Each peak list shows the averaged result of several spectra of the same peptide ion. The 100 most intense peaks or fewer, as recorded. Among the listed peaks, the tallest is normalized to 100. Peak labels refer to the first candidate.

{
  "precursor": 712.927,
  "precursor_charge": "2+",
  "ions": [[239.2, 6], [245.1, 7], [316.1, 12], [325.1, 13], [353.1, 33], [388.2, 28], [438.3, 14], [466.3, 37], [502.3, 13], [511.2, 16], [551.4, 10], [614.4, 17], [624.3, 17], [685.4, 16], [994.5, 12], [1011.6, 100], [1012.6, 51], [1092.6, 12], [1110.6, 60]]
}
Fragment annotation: 388.2 [y3 +LQK] | 614.4 [y5 +LL] | 685.4 [y6 +A] | 1011.6 [y10] | 1110.6 [y11 +V] | 994.5 [y10-NH3] | 1092.6 [y11-H2O] | 1012.6 [y10 isotope]
Possible peptides:
* SNIVGTPAALLLQK: 90%
PTMs: none
Molecular formula: C64H113N17O19
Matched intensity: 63%

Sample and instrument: The sample comes from Zea mays. Fragmentation: HCD. The fragment scans are low resolution (about ±0.5 m/z).